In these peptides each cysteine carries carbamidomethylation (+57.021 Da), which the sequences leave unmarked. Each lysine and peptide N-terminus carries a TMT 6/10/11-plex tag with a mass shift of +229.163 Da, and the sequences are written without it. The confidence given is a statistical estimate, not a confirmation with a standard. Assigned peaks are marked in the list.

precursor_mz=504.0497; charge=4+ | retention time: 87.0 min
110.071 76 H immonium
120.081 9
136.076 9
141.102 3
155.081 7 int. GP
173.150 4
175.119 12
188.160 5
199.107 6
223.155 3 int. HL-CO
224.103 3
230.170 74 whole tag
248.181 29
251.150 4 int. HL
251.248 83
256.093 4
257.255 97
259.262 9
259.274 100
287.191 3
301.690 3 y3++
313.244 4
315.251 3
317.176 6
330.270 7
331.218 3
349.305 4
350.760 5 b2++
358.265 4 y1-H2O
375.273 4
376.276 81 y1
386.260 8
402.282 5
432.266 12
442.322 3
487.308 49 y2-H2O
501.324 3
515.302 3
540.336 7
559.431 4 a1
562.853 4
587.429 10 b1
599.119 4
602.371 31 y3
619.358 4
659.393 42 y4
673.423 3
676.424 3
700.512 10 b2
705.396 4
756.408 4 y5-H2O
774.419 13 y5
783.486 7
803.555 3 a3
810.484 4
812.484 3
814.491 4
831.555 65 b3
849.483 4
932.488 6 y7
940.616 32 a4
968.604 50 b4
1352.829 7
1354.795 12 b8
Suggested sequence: KLMHLGTDGPEK [confident, 99%]
Formula: C81[13C]12H156N19[15N]3O24S; Calculated mass: 2012.1697 Da; Precursor error: -0.0 ppm; Share of listed intensity explained: 54%; Bond coverage: 9 of 11; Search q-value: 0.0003; Order not shown by the fragments: G6-T7, P10-E11

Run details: The specimen is from Mytilus galloprovincialis. Sample details: run type: fraction series; material: gills; mixed conditions: control, solvent control (acetone) and TDCPP 10 µg/L at 7 and 28 days; extract: high pH reversed-phase peptide fraction; fraction: fraction 6. Proteins were digested with trypsin. Source instrument: LTQ Orbitrap Elite.